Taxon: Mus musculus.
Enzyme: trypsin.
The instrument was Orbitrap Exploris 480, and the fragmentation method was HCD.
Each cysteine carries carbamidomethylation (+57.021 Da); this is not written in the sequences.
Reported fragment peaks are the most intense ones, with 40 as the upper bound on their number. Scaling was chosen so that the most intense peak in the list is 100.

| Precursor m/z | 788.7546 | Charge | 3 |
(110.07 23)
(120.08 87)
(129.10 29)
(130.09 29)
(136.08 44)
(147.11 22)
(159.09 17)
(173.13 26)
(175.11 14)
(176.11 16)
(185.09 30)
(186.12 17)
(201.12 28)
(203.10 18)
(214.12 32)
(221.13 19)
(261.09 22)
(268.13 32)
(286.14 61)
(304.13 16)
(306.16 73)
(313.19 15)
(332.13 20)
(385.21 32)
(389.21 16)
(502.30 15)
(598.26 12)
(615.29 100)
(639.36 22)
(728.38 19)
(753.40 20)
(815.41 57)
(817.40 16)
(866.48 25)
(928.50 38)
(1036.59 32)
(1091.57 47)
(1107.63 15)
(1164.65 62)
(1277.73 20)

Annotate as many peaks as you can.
[(110.07, "H immonium"), (129.10, "y1-H2O"), (130.09, "y1-NH3"), (147.11, "y1"), (175.11, "a2"), (185.09, "b2-H2O"), (203.10, "b2"), (286.14, "b3-H2O"), (313.19, "VVN internal"), (385.21, "b4-H2O"), (389.21, "y3"), (639.36, "y5"), (753.40, "y6"), (866.48, "y7"), (1036.59, "y9"), (1107.63, "y10"), (1164.65, "y11"), (1277.73, "y12")]

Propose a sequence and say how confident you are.
TTTVVNVEGDALGAGILNHLNQK
Estimated confidence: high, 99%
Probably mixed in: FSSYYLSLPPDMR/2 at m/z 788.37, with y2 306.16, y5 615.29, y6 728.38, y7 815.41, y8 928.50